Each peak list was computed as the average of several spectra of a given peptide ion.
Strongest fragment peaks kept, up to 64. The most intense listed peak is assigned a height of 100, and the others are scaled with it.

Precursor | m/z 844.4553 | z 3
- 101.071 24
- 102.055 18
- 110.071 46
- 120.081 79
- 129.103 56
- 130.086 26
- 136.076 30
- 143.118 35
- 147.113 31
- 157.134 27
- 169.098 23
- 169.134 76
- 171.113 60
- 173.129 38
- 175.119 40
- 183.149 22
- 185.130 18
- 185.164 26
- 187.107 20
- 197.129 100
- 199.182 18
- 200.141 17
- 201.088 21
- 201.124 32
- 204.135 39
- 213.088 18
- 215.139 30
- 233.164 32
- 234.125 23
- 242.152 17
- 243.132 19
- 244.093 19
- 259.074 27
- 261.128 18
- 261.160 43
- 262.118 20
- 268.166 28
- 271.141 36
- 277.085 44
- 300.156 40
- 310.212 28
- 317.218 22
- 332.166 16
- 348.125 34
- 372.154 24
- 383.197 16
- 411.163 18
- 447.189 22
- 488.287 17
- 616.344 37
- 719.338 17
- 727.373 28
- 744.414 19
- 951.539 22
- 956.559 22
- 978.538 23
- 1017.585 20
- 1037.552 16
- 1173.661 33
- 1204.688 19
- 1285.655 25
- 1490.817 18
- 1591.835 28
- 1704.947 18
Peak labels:
101.071,immonium Q
102.055,immonium E
129.103,y1-H2O
130.086,y1-NH3
143.118,a2
147.113,y1
171.113,b2
187.107,y2-NH3
204.135,y2
268.166,APV internal
300.156,b3
310.212,PVL internal
317.218,y3
332.166,M(+15.99)LA internal
348.125,AEM(+15.99) internal
383.197,b4-CH4SO
447.189,b4
488.287,y5
616.344,y7
727.373,y8-NH3
744.414,y8
956.559,y10
1285.655,b13-CH4SO
1490.817,y15
1591.835,y16
1704.947,y17
Candidate: VAEM(+15.99)LAPVLTGNDLILVQGAGNIGK plus a sodium ion in place of a proton (+21.982 Da), site not determined
Confidence in the match: confident
Not ruled out: none close
Species: Escherichia coli

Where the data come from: Sample source (organism): Escherichia coli. Fragmentation type: HCD.